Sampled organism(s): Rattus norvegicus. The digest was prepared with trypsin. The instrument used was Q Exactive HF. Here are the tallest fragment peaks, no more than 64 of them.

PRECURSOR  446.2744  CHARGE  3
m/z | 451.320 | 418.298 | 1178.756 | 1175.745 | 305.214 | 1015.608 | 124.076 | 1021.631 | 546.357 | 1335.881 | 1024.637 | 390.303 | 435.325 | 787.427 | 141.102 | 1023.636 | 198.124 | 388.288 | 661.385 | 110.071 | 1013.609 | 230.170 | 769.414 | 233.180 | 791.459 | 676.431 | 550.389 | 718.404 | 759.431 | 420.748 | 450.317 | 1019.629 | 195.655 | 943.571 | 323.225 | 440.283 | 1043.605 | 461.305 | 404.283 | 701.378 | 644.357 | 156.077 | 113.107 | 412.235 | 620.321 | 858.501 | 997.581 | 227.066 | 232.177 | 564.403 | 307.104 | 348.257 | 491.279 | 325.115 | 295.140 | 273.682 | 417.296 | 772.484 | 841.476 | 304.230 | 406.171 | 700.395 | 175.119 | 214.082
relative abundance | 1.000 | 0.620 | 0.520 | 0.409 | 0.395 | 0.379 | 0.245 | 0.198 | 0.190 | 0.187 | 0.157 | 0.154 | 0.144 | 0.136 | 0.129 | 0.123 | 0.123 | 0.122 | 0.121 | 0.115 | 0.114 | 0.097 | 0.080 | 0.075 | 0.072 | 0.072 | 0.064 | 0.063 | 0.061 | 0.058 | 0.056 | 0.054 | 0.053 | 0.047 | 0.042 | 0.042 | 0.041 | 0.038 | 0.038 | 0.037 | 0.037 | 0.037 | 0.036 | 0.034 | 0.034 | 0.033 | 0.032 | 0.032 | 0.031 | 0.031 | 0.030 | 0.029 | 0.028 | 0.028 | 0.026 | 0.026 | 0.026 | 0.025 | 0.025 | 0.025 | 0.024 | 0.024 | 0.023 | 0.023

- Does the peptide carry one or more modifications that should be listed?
  Yes, it carries a TMTpro tag on the N-terminus, dehydration on S5 and a TMTpro tag on K7.

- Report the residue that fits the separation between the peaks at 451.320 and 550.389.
  The separation is 99.069, consistent with valine (V) at residue mass 99.068.

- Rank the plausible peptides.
  [TMTpro]-LQDGS[Dehydrated]VK[TMTpro]
Reliability: 90%
Not ruled out: none close

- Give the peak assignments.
  305.214 = tag ion, 390.303 = a1+, 418.298 = b1+, 451.320 = y1+, 546.357 = b2+, 550.389 = y2+, 644.357 = b3-NH3+, 661.385 = b3+, 676.431 = y4+, 700.395 = b4-H2O+, 701.378 = b4-NH3+, 718.404 = b4+, 759.431 = a5+, 769.414 = b5-H2O+, 787.427 = b5+, 791.459 = y5+

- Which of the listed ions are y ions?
  y1, y2, y4 and y5.

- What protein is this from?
  Protein-L-isoaspartate(D-aspartate) O-methyltransferase (Pcmt1, P22062), residues 198 to 204.

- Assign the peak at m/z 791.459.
  That peak, m/z 791.459, is y5+: the last 5 residues (DGSVK), charge 1+.